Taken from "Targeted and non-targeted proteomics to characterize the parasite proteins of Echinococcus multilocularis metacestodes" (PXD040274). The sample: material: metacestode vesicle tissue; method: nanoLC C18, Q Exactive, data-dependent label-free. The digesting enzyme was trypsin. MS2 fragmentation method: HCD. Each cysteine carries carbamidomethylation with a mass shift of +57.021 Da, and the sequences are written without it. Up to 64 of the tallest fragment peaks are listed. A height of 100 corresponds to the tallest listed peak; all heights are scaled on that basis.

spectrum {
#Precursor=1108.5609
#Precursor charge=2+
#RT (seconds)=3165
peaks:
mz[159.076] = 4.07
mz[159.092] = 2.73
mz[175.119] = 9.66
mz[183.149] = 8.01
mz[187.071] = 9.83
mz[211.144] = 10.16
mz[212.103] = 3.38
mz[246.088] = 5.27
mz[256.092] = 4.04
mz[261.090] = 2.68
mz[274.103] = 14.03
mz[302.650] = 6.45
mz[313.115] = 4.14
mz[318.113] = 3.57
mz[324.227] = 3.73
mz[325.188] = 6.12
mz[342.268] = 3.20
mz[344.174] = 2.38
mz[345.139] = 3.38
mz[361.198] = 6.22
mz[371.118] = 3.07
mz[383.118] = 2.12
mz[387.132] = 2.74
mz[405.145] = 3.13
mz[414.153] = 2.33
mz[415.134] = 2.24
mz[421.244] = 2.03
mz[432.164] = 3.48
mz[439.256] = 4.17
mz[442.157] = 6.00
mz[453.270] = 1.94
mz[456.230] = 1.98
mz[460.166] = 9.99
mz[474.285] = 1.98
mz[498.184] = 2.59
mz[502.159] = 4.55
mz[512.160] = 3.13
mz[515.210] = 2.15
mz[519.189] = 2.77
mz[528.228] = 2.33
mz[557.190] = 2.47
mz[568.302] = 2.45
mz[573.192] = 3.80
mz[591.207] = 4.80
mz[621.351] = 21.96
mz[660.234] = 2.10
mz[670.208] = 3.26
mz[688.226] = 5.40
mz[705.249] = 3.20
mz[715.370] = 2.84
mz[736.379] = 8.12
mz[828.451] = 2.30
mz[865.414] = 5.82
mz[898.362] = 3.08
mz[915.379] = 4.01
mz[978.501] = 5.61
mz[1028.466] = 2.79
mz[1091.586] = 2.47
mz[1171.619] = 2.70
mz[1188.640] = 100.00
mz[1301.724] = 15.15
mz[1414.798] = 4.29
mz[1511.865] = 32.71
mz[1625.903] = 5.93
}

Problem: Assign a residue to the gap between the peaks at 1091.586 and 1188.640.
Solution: With a residue mass of 97.053, proline (P) matches the gap of 97.054.

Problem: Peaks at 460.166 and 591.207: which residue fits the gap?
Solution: A residue mass of 131.040, that of methionine (M), matches the observed gap of 131.041.

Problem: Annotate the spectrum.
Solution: 1188.640 (y9) | 1511.865 (y12) | 621.351 (y4) | 1301.724 (y10) | 274.103 (b3) | 211.144 (internal-PL) | 460.166 (b5) | 187.071 (b2) | 175.119 (y1) | 736.379 (y5) | 183.149 (internal-PL-CO) | 361.198 (y2) | 325.188 (internal-NPL) | 442.157 (b5-H2O) | 1625.903 (y13) | 865.414 (y6) | 978.501 (y7) | 688.226 (b7-NH3) | 246.088 (internal-MN) | 591.207 (b6) | 1414.798 (y11) | 313.115 (b4-H2O) | 159.076 (a2) | 256.092 (b3-H2O) | 915.379 (b9) | 573.192 (b6-H2O) | 324.227 (internal-PLL) | 318.113 (internal-GEM) | 345.139 (internal-ASGE) | 212.103 (internal-NP) | 705.249 (b7) | 405.145 (internal-SGEM) | 898.362 (b9-NH3) | 715.370 (internal-PLLEDF) | 1028.466 (b10) | 159.092 (immonium W) | 1171.619 (y9-NH3) | 261.090 (internal-EM) | 1091.586 (y8) | 344.174 (y2-NH3) | 474.285 (y3) | 456.230 (internal-MNPL) | 453.270 (internal-PLLE)

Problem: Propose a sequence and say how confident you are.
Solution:
* DASGEMNPLLPLLEDFIWR | 99%